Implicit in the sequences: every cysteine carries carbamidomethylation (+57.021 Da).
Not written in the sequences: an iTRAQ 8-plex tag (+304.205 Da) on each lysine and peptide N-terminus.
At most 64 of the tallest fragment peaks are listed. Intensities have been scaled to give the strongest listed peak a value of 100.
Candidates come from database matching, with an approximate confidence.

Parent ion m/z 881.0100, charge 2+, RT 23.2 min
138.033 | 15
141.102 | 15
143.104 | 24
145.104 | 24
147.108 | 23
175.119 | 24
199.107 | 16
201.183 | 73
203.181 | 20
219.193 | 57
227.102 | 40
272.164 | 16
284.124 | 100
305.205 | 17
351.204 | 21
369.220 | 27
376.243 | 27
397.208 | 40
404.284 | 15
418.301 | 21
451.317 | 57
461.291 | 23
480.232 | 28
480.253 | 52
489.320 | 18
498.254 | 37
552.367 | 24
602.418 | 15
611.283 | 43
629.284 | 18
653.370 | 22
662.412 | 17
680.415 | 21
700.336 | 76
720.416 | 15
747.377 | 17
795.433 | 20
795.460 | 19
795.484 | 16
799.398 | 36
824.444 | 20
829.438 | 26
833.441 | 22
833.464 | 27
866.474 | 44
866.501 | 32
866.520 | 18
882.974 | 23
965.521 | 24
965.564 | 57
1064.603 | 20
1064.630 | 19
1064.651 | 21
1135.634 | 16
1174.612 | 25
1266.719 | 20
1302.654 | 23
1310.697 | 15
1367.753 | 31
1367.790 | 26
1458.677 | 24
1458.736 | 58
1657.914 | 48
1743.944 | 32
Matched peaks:
ion	m/z
b1	376.243
y1	451.317
b3	602.418
y4	824.444
b9	1310.697
y9-18	1367.753
Putative peptide: ALIAYTQMNK (confidence 0.55); or something unlisted (confidence 0.45)

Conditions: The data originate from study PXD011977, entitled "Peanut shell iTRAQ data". Sampled organism(s): Arachis hypogaea. The sample: run type: fraction series; material: shell; extract: high-pH reversed-phase peptide fraction; itraq channels: mixed treatment conditions. The digest was prepared with trypsin. Spectrometer: TripleTOF 5600.